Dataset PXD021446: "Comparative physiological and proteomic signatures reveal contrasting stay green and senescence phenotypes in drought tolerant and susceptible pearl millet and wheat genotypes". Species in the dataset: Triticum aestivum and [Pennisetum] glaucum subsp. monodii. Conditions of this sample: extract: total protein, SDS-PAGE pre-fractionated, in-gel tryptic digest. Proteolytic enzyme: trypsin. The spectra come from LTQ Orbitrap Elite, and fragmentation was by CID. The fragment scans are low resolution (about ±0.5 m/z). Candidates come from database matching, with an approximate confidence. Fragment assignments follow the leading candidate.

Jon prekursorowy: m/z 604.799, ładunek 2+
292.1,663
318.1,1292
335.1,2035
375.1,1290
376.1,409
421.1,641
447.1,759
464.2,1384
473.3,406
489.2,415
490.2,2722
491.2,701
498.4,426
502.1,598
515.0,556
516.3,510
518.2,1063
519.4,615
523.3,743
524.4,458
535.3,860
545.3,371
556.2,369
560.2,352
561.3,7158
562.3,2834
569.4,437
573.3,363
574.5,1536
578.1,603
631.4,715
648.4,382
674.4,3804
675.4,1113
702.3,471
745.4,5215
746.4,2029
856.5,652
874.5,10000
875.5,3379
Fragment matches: y3 +AER = 375.1, y4 +D = 490.2, y5 +A = 561.3, y6 +L = 674.4, y7 +A = 745.4, y8 +E = 874.5, y9++ +K(+43.01) = 523.3, b2 +YK(+43.01) = 335.1, b3 +E = 464.2, b4 +A = 535.3, b5 +L = 648.4, y4-NH3 = 473.3, y8-H2O = 856.5, b2-NH3 = 318.1, b3-NH3 = 447.1, b4-NH3 = 518.2, b5-NH3 = 631.4, b6-NH3 = 702.3, y3 isotope = 376.1, y4 isotope = 491.2, y5 isotope = 562.3, y6 isotope = 675.4, y7 isotope = 746.4, y8 isotope = 875.5
Plausible peptides:
#1 YK(+43.01)EALADAER | very likely, 90%
Chemical formula: C51H81N15O19
Calculated mass: 1207.5833 Da
Matched intensity: 85%
Cleavages seen: 7 of 9
Observed mass: 1207.583 Da
Residues whose order the peaks leave open: A8-R10